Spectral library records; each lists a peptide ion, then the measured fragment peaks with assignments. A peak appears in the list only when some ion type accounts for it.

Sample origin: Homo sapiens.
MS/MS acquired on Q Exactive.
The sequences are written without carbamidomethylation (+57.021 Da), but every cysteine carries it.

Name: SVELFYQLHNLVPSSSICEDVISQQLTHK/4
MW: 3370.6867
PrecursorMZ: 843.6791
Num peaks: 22
284.1708 96 y2
316.1488 436 b3
385.2177 146 y3
405.1063 93 internal-CED
429.2317 138 b4
643.6483 194 y17+++
672.8459 109 b11++
673.3477 141 b11++ iso1
729.3584 95 y12++
754.4200 85 y6
841.4478 403 y7
954.5302 270 y8
955.9647 78 y17-H2O++
964.9690 999 y17++
1053.6019 95 y9
1168.6315 130 y10
1231.6139 103 b10
1297.6711 114 y11
1344.6857 155 b11
1443.7542 88 b12
1444.7511 92 b12 iso1
1457.6968 237 y12
Confidence: near certain

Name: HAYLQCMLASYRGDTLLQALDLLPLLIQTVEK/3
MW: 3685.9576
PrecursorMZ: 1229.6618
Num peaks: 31
276.1532 89 y2
324.2256 118 internal-LLP
354.1533 191 b3-H2O
372.1637 260 b3
375.2205 78 y3
476.2681 160 y4
485.2469 172 b4
565.3663 76 internal-PLLIQ
604.3260 163 y5
613.3053 140 b5
717.4091 145 y6
940.9351 116 b16++
997.4784 204 b17++
1017.4551 99 b8
1040.6278 999 y9
1061.5083 212 b18++
1088.4948 111 b9
1097.0254 237 b19++
1153.7183 142 y10
1211.0854 403 b21++
1223.6549 81 precursor-H2O+++
1223.9840 211 precursor-NH3+++
1266.8003 166 y11
1324.1724 485 b23++
1335.7566 76 y24++
1381.8224 190 y12
1494.9130 113 y13
1565.9392 133 y14
1658.3917 84 y29++
1739.9253 163 y30++
1740.4225 379 y30++ iso1
Confidence: near certain

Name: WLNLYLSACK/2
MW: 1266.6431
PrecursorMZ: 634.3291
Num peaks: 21
129.1021 132 y1-H2O
133.0428 201 C(cam) immonium
136.0755 142 Y immonium
147.1127 96 y1
159.0914 717 W immonium
200.1421 277 internal-LN-CO
228.1335 137 internal-LN
272.1751 999 a2
300.1699 304 b2
307.1428 264 y2
378.1799 135 y3
391.1971 156 internal-NLY
397.1857 97 b3-NH3
414.2124 218 b3
465.2107 366 y4
578.2964 275 y5
741.3574 359 y6
854.4425 195 y7
951.4662 77 y8-NH3
968.4840 630 y8
1081.5713 165 y9
Confidence: near certain

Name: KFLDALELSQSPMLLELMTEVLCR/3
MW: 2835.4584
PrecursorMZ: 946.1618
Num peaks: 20
229.0995 161 internal-PM
243.1328 166 internal-LE
335.1483 439 y2
342.1837 159 internal-PML
448.2321 372 y3
547.3007 427 y4
676.3386 540 y5
688.4011 178 b6
777.3894 891 y6
787.4138 178 b14++
817.4429 243 b7
908.4303 999 y7
930.5315 525 b8
1021.5123 600 y8
1145.6217 136 b10
1150.5552 614 y9
1232.6476 327 b11
1263.6406 366 y10
1460.7400 161 b13
1604.8191 140 y13
Confidence: near certain